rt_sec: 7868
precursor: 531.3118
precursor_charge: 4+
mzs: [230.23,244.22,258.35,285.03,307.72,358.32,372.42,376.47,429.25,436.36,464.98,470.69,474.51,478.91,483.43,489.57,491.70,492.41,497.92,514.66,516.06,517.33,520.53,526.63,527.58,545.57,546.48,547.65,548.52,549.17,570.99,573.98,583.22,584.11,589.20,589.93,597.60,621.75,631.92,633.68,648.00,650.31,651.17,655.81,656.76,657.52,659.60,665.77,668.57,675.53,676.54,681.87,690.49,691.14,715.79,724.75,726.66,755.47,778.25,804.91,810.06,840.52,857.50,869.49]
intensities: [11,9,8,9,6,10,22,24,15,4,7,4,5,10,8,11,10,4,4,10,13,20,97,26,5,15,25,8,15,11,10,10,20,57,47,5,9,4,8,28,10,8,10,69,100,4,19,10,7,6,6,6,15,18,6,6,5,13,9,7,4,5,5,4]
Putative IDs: no reliable match
Neutral mass: 2121.218 Da

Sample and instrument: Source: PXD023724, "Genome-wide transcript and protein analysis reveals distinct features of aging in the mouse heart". The sample derives from Mus musculus. The sample: strain: Diversity Outbred; material: heart; mixed in run: 10 mice of ages 6, 12 and 18 months, both sexes. Protease: trypsin. Acquisition details: instrument Orbitrap Fusion, fragmentation CID. Low-resolution MS/MS; allow 0.5 m/z on fragment masses.